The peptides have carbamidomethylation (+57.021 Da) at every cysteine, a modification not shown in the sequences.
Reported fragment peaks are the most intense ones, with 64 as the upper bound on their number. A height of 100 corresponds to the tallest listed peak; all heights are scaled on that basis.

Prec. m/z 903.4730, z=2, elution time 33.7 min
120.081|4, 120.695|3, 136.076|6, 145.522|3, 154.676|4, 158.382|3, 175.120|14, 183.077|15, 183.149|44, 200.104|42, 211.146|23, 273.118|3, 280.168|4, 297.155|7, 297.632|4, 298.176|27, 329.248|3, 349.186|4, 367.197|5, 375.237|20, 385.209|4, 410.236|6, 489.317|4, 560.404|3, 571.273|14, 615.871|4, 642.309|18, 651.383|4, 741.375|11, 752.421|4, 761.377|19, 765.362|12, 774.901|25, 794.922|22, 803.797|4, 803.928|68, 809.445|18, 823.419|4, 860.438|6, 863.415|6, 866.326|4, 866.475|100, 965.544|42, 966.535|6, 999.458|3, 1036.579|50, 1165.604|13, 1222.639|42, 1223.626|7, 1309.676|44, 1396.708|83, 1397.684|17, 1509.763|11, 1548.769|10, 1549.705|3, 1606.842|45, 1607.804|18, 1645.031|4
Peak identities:
mz,ion
136.076,Imm-Y
175.120,y1
183.077,b2-17
183.149,PL-28 internal
200.104,b2
211.146,PL internal
280.168,PLS-18 internal
297.155,b3
298.176,PLS internal
375.237,y3
385.209,PLSS internal
410.236,b4
571.273,PLSSGE internal
651.383,y5
752.421,y6
794.922,y16-18^2+
803.928,y16^2+
809.445,y7
866.475,y8
965.544,y9
1036.579,y10
1165.604,y11
1222.639,y12
1309.676,y13
1396.708,y14
1606.842,y16
Call: AQPLSSGEAVGGTYISLR
Match confidence: 0.99
Modified residues: none; Elemental formula: C78H128N22O27; Monoisotopic mass: 1804.9319 Da; Bonds covered: 14 of 17; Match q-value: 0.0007

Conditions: Enzyme: trypsin. Data were collected with HCD fragmentation on Q Exactive.